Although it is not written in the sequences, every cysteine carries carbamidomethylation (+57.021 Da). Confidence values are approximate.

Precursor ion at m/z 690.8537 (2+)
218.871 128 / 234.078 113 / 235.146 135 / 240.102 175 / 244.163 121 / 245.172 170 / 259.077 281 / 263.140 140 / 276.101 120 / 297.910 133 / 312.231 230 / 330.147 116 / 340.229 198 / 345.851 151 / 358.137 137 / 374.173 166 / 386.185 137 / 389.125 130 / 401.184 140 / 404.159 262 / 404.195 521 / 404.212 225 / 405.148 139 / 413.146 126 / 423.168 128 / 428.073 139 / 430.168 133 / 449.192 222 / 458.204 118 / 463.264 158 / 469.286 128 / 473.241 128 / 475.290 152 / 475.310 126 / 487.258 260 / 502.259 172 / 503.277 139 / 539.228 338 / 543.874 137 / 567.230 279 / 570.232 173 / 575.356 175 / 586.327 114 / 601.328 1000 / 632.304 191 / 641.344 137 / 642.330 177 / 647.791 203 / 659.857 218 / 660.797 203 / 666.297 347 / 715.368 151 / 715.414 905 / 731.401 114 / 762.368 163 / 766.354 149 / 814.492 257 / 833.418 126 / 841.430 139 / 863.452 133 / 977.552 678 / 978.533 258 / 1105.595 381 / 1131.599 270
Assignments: 244.163 is y2, 404.195 is y3, 715.414 is y6, 814.492 is y7, 977.552 is y8, 1105.595 is y9, 276.101 is b2, 404.159 is b3, 567.230 is b4, 666.297 is b5, 386.185 is y3-H2O, 259.077 is b2-NH3, 539.228 is a4, 475.290 is internal YVLV
Ranking:
- M[+15.9949]QQYVLVVCPK [near certain, 99%]
Modified residues: oxidation on M1; Formula: C61H101N15O17S2; Intensity explained: 35%; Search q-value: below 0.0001; Source protein: Ig-like domain-containing protein (A0A8C9YHN9); Observed mass: 1379.693 Da; Residues whose order the peaks leave open: M1-Q2, L6-V8, P10-K11

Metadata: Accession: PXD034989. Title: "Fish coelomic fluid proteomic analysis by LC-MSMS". The peptides come from proteins digested with trypsin. These spectra were measured on timsTOF Pro.